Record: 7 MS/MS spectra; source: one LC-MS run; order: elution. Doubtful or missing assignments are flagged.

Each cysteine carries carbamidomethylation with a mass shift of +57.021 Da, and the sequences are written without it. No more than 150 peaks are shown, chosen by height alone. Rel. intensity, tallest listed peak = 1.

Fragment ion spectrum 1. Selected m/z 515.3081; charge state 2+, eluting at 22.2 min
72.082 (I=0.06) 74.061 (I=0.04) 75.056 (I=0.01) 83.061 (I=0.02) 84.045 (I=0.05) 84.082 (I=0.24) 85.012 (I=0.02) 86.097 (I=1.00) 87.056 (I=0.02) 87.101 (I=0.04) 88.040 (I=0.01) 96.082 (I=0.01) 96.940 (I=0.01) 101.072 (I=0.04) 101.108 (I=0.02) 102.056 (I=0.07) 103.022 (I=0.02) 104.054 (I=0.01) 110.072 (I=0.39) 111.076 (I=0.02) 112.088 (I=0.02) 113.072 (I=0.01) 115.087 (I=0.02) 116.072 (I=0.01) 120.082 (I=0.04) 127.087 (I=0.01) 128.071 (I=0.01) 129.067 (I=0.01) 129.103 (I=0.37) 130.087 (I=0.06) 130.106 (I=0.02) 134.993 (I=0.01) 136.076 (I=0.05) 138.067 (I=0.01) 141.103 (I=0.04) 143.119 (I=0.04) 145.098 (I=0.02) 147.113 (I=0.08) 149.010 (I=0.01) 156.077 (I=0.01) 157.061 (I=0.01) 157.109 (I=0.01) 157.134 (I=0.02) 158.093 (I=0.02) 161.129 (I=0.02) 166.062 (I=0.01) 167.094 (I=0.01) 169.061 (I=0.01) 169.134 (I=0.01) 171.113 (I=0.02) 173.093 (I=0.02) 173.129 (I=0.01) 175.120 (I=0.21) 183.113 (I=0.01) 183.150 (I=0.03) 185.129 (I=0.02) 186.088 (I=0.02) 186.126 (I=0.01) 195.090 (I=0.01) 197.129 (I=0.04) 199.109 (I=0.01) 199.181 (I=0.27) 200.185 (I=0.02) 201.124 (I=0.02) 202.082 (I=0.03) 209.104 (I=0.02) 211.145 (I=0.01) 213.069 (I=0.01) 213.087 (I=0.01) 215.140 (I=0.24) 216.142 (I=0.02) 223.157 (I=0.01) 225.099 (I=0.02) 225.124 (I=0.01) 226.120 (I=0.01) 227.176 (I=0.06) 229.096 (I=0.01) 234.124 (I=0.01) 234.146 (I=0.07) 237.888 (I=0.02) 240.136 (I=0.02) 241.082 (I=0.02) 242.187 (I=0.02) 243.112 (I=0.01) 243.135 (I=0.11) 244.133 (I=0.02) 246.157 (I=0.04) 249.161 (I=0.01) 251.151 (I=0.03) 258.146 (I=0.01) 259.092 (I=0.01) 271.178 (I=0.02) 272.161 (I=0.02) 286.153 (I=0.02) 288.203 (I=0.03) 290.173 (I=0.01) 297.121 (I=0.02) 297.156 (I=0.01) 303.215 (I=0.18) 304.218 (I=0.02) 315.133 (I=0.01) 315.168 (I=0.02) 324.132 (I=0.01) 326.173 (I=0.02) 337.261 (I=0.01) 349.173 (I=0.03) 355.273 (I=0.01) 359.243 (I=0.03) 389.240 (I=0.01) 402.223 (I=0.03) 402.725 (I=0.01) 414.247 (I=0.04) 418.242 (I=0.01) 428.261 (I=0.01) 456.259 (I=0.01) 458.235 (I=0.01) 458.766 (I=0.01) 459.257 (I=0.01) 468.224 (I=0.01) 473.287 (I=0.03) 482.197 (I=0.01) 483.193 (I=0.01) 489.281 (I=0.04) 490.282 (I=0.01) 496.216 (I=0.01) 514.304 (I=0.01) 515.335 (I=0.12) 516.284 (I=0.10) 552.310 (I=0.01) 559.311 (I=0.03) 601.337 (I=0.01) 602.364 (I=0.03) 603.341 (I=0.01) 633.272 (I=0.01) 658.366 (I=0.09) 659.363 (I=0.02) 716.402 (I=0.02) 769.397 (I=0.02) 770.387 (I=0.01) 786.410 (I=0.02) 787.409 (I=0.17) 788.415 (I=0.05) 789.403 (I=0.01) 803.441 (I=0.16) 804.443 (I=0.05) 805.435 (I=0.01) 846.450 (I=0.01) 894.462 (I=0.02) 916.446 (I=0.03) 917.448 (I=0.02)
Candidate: LISNLADKR (confidence 0.85)
Chemical formula: C44H80N14O14
Neutral mass: 1028.602 Da
Order not fixed by the main ion series: none
Annotated peaks: y(1) = 175.120 | y(2) = 303.215 | y(3) = 418.242 | y(4) = 489.281 | y(5) = 602.364 | y(6) = 716.402 | y(7) = 803.441 | y(7)²⁺ = 402.223 | y(8)²⁺ = 458.766 | b(2) = 227.176 | y(1)-H2O = 157.109 | y(1)-NH3 = 158.093 | y(7)-NH3 = 786.410 | a(2) = 199.181 | internal-ISN-H2O = 297.156 | internal-ISN = 315.168 | imm. K-NH3 = 84.082 | imm. L/I = 86.097 | imm. N = 87.056 | imm. D = 88.040 | imm. K = 101.108 | imm. R-NH3 = 112.088 | imm. L/I M+1 = 87.101 | a(2) M+1 = 200.185 | y(2) M+1 = 304.218 | y(7)²⁺ M+1 = 402.725 | y(4) M+1 = 490.282 | y(7) M+1 = 804.443
Looks chimeric with: LEEGQNALR (2+), giving b(2) = 243.135 | y(2) = 288.203 | y(3) = 359.243 | y(4) = 473.287 | y(6) = 658.366 | y(7) = 787.409 | y(8) = 916.446

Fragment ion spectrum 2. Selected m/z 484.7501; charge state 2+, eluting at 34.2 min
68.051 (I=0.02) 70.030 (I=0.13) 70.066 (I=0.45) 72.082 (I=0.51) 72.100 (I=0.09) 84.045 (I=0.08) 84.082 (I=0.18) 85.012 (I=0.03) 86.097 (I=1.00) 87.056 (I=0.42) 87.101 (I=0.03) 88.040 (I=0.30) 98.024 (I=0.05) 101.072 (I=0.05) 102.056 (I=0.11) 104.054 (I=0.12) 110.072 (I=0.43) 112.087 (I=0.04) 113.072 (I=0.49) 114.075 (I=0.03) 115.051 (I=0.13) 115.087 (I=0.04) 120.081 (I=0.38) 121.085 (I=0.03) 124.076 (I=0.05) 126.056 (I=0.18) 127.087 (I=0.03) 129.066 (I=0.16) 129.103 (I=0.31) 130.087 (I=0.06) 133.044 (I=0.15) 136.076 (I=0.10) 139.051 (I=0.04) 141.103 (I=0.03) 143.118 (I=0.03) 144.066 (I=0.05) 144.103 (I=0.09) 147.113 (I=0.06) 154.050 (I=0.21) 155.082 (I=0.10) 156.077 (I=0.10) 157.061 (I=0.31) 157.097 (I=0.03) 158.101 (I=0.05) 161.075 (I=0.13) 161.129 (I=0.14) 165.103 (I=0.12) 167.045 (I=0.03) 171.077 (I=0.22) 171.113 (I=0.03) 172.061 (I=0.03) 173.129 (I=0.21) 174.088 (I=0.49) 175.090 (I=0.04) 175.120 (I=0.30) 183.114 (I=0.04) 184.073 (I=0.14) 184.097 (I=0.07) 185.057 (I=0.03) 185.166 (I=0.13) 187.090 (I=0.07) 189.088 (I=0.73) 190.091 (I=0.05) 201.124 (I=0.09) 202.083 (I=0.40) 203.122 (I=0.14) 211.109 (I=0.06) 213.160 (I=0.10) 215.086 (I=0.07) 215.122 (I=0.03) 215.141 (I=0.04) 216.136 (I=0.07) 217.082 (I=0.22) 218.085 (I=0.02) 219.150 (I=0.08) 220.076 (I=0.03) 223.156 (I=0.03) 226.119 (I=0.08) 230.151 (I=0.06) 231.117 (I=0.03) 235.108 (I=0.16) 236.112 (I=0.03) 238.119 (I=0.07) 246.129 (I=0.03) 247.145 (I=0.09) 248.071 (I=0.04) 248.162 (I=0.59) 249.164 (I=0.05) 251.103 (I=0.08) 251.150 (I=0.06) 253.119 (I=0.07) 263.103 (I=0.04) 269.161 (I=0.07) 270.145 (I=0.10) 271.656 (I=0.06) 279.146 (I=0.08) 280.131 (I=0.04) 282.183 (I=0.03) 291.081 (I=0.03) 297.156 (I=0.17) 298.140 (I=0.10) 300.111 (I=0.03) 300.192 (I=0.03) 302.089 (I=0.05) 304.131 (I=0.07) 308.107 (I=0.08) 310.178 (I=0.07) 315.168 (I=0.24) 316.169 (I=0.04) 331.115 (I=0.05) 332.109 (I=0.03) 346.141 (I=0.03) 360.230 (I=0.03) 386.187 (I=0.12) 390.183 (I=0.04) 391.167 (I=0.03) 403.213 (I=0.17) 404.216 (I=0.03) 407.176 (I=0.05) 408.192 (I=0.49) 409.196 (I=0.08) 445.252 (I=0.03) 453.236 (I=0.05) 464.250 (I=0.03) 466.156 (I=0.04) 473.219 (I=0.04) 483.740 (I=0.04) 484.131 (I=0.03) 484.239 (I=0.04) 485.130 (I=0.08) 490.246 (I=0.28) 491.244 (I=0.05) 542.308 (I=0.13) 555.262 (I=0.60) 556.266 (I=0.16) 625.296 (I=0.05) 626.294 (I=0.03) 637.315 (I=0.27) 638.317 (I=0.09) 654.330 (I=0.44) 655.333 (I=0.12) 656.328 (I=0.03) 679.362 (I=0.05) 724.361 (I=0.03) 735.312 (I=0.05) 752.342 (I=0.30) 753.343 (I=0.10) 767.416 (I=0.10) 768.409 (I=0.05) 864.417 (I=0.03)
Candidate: no confident match
Neutral mass: 967.486 Da

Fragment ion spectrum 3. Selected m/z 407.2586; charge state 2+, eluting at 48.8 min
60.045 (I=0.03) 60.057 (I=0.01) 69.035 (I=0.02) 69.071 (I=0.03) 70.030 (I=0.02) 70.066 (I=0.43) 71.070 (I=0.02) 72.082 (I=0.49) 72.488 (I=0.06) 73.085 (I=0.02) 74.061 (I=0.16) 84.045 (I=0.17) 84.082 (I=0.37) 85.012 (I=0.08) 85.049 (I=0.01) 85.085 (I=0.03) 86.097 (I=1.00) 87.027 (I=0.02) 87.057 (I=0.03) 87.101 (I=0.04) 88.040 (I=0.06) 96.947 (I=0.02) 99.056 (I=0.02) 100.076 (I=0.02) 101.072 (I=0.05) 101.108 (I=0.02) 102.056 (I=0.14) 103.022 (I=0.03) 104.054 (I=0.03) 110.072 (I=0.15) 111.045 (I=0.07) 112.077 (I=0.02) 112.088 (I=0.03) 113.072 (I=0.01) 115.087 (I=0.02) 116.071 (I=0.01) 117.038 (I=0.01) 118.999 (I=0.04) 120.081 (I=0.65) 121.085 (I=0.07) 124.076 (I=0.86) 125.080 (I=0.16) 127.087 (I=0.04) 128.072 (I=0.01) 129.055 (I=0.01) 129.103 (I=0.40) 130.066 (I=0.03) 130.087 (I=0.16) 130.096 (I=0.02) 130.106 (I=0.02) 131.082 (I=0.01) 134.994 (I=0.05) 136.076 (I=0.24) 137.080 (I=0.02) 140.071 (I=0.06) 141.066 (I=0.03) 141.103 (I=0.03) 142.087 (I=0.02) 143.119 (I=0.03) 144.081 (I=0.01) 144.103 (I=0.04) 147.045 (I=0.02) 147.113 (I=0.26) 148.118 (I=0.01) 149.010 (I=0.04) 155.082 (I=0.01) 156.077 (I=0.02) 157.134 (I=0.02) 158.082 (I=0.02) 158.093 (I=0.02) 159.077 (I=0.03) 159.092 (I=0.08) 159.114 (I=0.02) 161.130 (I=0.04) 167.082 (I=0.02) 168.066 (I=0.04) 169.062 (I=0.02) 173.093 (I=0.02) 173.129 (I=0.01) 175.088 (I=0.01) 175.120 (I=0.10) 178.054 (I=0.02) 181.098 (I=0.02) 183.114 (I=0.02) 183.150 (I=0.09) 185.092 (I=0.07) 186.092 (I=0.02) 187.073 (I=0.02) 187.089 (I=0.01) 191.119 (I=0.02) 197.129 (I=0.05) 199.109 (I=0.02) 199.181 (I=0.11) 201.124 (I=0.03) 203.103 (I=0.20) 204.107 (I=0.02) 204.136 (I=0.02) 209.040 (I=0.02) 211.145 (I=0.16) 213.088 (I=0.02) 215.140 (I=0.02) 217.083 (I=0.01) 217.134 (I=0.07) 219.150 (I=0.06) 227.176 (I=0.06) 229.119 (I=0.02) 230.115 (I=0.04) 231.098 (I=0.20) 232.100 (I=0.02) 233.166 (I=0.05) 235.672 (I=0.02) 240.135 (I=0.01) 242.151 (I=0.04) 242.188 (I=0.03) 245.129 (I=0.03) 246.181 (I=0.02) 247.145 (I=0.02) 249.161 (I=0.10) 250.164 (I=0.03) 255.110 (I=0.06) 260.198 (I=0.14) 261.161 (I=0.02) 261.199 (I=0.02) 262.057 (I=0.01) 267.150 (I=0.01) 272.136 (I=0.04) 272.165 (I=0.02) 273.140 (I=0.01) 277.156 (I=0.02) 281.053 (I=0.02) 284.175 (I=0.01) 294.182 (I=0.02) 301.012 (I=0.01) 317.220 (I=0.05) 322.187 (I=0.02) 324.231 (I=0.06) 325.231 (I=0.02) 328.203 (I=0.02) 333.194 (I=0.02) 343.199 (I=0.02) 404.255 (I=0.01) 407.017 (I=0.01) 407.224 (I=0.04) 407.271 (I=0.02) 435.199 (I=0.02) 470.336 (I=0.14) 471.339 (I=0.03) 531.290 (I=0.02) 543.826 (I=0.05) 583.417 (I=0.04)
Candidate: TEIPLLK (confidence 0.45)
Neutral mass: 812.503 Da
Annotated peaks: y(1) = 147.113 | y(2) = 260.198 | y(4) = 470.336 | y(4)²⁺ = 235.672 | y(5) = 583.417 | b(2) = 231.098 | y(1)-H2O = 129.103 | y(1)-NH3 = 130.087 | y(2)-H2O = 242.188 | b(2)-H2O = 213.088 | a(1) = 74.061 | a(2) = 203.103 | internal-IPL = 324.231 | imm. P = 70.066 | imm. E-H2O = 84.045 | imm. K-NH3 = 84.082 | imm. L/I = 86.097 | imm. K = 101.108 | imm. E = 102.056 | imm. P M+1 = 71.070 | imm. E-H2O M+1 = 85.049 | imm. K-NH3 M+1 = 85.085 | imm. L/I M+1 = 87.101 | y(1) M+1 = 148.118 | a(2) M+1 = 204.107 | b(2) M+1 = 232.100 | y(2) M+1 = 261.199 | internal-IPL M+1 = 325.231 | y(4) M+1 = 471.339

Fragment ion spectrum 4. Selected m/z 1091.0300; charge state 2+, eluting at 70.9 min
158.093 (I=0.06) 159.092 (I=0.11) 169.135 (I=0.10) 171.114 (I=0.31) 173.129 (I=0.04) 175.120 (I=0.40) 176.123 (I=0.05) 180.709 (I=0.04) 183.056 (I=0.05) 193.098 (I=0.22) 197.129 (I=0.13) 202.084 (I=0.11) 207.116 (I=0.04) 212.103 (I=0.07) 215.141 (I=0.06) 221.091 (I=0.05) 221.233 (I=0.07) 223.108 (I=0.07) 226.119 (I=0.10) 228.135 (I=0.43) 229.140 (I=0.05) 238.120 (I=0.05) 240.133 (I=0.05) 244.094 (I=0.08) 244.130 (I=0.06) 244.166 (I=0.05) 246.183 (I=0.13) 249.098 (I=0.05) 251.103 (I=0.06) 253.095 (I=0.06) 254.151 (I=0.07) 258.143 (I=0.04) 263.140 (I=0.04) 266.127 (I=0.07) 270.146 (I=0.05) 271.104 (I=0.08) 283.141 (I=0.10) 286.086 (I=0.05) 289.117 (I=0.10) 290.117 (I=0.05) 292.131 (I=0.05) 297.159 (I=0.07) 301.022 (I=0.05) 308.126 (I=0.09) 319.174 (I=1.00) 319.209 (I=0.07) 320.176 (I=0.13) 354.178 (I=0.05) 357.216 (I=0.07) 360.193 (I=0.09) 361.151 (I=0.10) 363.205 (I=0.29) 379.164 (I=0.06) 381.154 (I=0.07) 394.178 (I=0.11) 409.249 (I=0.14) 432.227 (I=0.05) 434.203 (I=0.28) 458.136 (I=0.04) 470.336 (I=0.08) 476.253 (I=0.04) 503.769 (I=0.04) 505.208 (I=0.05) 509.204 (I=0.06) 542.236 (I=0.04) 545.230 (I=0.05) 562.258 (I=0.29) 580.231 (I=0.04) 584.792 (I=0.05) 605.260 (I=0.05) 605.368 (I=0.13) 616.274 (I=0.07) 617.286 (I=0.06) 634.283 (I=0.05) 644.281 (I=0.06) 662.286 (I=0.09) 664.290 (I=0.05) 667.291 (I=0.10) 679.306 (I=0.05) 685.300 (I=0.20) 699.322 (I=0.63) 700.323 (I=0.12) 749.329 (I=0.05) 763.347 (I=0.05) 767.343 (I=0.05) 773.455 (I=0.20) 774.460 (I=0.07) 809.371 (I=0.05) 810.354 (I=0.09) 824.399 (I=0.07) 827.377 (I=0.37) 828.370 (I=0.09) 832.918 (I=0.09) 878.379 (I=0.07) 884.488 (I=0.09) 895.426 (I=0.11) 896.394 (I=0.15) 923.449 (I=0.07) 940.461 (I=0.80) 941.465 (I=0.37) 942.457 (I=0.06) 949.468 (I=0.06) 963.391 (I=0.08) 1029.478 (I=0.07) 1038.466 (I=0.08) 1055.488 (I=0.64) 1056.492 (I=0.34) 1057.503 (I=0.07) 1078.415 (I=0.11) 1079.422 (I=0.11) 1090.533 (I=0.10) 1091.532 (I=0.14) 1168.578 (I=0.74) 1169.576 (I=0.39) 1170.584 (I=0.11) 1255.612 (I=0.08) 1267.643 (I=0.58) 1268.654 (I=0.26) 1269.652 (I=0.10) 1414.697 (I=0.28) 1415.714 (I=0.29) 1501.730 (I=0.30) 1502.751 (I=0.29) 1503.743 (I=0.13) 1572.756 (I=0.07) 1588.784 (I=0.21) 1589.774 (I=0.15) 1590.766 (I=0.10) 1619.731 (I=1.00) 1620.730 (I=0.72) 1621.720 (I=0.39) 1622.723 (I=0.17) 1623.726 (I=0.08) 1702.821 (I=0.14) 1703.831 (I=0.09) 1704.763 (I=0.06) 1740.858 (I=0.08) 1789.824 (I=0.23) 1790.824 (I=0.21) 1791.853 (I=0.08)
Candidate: no confident match
Neutral mass: 2180.045 Da
Seems to contain ions of: VAGYSNSSFVIDLQHQDGSR (2+), giving b(2) = 171.114 | y(1) = 175.120 | b(3) = 228.135 | y(3) = 319.174 | y(4) = 434.203 | y(5) = 562.258 | b(7) = 679.306 | y(6) = 699.322 | y(7) = 827.377 | y(8) = 940.461 | y(9) = 1055.488 | y(10) = 1168.578 | y(11) = 1267.643 | y(13) = 1501.730 | y(15) = 1702.821

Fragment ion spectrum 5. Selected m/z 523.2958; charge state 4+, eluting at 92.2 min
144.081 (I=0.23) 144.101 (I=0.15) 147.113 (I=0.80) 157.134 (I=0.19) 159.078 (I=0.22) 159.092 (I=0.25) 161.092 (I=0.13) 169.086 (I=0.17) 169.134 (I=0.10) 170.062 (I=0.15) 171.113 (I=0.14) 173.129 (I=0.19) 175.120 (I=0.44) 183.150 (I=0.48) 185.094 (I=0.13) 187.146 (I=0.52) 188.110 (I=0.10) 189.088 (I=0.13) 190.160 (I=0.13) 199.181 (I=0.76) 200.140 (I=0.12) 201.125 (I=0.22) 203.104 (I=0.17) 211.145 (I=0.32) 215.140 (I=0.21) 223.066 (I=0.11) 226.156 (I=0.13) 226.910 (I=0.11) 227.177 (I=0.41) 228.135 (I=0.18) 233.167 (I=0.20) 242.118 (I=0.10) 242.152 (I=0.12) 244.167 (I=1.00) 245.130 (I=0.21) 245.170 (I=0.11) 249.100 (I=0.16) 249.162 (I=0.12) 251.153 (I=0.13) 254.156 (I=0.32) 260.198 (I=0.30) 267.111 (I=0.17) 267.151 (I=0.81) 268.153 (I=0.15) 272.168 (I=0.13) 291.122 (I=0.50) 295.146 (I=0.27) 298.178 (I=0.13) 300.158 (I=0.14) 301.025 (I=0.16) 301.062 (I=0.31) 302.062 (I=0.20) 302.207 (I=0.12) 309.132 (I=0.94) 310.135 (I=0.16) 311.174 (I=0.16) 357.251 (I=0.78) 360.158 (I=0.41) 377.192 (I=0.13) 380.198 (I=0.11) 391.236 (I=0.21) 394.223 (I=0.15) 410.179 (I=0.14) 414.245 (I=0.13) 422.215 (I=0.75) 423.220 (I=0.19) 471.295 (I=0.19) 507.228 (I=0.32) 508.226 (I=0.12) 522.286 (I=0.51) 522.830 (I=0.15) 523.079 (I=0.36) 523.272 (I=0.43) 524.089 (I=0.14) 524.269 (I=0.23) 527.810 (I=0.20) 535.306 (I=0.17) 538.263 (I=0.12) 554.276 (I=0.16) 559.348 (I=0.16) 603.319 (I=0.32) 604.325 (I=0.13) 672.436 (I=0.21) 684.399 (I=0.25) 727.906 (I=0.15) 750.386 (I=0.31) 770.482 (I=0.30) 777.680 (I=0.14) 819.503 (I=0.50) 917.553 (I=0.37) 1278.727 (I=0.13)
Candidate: GNHIITSAIEHFSVLNPLK (confidence 0.90)
Chemical formula: C95H152N26O27
Neutral mass: 2089.154 Da
Order not fixed by the main ion series: G1-H3, A8-E10, S13-L15
Annotated peaks: y(1) = 147.113 | y(2) = 260.198 | y(3) = 357.251 | y(4) = 471.295 | y(7) = 770.482 | y(8) = 917.553 | y(9)²⁺ = 527.810 | y(12)²⁺ = 684.399 | y(13)²⁺ = 727.906 | b(3) = 309.132 | b(4) = 422.215 | b(5) = 535.306 | y(11)-H2O = 1278.727 | b(3)-H2O = 291.122 | a(4) = 394.223 | internal-IEH = 380.198 | b(3) M+1 = 310.135 | b(4) M+1 = 423.220

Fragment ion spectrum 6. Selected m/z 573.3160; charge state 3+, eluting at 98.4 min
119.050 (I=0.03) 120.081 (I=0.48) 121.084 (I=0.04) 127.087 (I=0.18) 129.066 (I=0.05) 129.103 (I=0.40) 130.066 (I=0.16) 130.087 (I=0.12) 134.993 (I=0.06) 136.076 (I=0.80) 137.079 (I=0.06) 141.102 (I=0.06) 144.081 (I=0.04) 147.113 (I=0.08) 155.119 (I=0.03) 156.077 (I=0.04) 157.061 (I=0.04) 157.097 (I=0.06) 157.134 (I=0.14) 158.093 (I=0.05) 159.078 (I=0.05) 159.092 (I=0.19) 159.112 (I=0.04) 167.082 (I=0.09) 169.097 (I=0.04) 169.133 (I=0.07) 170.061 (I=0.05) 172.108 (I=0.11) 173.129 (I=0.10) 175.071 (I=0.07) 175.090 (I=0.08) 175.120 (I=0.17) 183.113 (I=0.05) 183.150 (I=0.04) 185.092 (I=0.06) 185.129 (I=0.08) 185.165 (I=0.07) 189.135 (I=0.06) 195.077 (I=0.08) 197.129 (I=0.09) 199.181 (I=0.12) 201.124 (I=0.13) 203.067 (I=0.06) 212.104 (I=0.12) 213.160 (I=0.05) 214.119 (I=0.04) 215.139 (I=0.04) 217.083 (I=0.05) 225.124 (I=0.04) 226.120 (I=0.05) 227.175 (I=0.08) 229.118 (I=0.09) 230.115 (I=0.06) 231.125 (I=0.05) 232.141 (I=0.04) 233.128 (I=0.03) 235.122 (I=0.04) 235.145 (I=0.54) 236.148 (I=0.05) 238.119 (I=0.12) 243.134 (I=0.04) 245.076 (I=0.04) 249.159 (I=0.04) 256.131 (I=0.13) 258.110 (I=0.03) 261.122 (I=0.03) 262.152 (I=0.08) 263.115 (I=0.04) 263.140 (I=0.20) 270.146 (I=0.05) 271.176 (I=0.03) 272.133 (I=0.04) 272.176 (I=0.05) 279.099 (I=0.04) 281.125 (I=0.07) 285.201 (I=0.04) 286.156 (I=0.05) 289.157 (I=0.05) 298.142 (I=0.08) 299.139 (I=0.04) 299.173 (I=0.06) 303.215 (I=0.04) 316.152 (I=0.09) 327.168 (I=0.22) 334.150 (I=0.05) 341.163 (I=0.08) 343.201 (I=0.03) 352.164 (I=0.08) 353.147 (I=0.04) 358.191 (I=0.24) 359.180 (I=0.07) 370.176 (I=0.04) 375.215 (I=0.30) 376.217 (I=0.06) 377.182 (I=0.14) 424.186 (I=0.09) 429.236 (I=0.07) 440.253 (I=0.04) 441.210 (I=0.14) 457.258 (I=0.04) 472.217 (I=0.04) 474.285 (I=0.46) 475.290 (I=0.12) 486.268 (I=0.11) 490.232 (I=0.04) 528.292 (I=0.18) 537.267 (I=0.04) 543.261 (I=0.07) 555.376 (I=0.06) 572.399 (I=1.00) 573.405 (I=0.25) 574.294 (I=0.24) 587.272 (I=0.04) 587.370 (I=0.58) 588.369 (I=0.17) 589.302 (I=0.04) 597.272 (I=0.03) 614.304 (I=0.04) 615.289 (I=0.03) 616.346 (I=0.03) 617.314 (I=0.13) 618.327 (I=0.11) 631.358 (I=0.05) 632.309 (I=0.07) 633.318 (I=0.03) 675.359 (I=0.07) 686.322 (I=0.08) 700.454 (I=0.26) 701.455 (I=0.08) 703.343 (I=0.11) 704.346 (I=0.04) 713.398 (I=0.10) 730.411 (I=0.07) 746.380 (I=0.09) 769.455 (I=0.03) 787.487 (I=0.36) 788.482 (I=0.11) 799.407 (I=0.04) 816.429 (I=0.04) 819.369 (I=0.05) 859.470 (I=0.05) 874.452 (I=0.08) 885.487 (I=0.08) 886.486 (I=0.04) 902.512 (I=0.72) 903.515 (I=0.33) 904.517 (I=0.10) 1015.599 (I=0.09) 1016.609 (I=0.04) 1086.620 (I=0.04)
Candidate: unidentified
Neutral mass: 1716.926 Da

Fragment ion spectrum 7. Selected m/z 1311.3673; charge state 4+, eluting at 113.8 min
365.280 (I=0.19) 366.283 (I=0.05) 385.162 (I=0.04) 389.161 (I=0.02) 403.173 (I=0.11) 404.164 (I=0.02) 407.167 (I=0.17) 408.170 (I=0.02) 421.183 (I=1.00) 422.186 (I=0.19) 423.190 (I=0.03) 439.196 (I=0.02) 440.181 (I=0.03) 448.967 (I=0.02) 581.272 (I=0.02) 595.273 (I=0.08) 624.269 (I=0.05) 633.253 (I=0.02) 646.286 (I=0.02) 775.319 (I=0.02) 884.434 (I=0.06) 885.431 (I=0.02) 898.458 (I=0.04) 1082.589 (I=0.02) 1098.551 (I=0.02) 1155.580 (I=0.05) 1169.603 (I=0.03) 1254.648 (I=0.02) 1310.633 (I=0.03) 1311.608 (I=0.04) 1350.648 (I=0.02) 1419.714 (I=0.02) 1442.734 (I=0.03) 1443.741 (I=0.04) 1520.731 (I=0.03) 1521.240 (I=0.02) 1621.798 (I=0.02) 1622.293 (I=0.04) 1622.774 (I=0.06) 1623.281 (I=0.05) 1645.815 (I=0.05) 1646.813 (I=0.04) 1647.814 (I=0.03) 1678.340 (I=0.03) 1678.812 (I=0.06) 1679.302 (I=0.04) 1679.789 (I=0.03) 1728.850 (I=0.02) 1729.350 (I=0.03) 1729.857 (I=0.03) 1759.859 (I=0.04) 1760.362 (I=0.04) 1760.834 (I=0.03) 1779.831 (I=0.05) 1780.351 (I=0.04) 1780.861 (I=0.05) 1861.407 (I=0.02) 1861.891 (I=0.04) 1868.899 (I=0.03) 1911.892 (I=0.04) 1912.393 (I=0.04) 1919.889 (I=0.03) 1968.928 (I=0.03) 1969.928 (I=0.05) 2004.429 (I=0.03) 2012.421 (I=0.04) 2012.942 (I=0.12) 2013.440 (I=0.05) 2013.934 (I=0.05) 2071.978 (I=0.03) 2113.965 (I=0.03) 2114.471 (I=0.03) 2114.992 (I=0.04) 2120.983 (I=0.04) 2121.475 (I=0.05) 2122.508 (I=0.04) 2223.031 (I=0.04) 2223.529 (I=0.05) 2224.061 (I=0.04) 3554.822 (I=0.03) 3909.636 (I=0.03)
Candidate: not identified
Neutral mass: 5241.440 Da

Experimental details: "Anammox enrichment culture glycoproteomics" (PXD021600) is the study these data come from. Species listed for the study: Candidatus Kuenenia stuttgartensis and Candidatus Brocadia sapporoensis. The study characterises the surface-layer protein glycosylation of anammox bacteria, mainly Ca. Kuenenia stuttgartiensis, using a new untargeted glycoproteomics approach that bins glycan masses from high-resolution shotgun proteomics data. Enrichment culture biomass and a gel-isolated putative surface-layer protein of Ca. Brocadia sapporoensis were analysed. Sample conditions: material: enrichment culture biomass. The peptides result from digestion with trypsin. Instrument used: Q Exactive. Fragmentation used: HCD.